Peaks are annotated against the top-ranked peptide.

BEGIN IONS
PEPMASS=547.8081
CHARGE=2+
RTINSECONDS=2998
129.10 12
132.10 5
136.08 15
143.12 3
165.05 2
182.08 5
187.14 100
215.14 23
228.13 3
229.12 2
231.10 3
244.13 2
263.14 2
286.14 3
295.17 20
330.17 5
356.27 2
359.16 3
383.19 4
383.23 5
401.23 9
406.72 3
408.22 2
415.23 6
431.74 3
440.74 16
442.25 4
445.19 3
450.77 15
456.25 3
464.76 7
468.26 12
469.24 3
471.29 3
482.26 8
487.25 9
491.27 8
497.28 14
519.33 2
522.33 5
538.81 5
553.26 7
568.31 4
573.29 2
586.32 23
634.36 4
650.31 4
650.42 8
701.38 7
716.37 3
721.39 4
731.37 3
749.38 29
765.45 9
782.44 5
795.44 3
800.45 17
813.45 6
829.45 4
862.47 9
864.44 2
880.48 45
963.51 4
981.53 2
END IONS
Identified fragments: {"y1": 132.10, "y2": 295.17, "y4": 522.33, "y5": 650.42, "y6": 765.45, "y6 2+": 383.23, "y7": 880.48, "y7 2+": 440.74, "y8 2+": 497.28, "b2": 215.14, "b3": 330.17, "b4": 445.19, "b5": 573.29, "b6": 701.38, "b7": 800.45, "b8": 963.51, "b8 2+": 482.26, "y7-H2O": 862.47, "y7-H2O 2+": 431.74, "b7-H2O": 782.44, "a2": 187.14, "prec-H2O 2+": 538.81, "LD internal": 229.12, "DK internal": 244.13, "VY internal": 263.14, "KKV internal": 356.27, "DDK internal": 359.16, "DKKV internal": 471.29, "DDKK internal": 487.25, "KKVY internal": 519.33, "imm. Y": 136.08}
Candidate: TLDDKKVYL
Confidence: 0.99
PTMs: none; Chemical formula: C50H83N11O16; Cleavages seen: 8 of 8; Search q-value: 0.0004; From protein: Coiled-coil domain-containing protein 93 (CCDC93, Q567U6); Position in protein: 524-532; Taxon: Homo sapiens; Residues whose order the peaks leave open: none

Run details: The origin of the sample is Homo sapiens. The sample: extract: HLA-I bound peptides (immunoprecipitation). Digestion enzyme: none used. The instrument was Orbitrap Fusion Lumos, and the fragmentation method was HCD.